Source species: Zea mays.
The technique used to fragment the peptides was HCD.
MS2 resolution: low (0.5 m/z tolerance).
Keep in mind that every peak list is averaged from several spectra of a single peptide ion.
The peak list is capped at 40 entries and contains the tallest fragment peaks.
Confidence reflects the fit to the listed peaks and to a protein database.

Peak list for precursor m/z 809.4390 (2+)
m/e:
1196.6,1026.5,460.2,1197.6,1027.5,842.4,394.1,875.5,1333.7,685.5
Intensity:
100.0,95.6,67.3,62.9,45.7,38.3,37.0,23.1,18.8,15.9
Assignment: AAAAHGIALVAPDTSPR
Confidence: 90%
Next best: n/a
Modified residues: none
Chemical formula: C70H116N22O22
Calculated mass: 1616.8635 Da
Explained intensity: 97%
Bonds covered: 6 of 16
Marked peaks: 1196.6 [y12], 1026.5 [y10], 460.2 [y4], 1197.6 [y12 isotope], 1027.5 [y10 isotope], 842.4 [y8], 394.1 [a5], 875.5 [b10], 1333.7 [y13]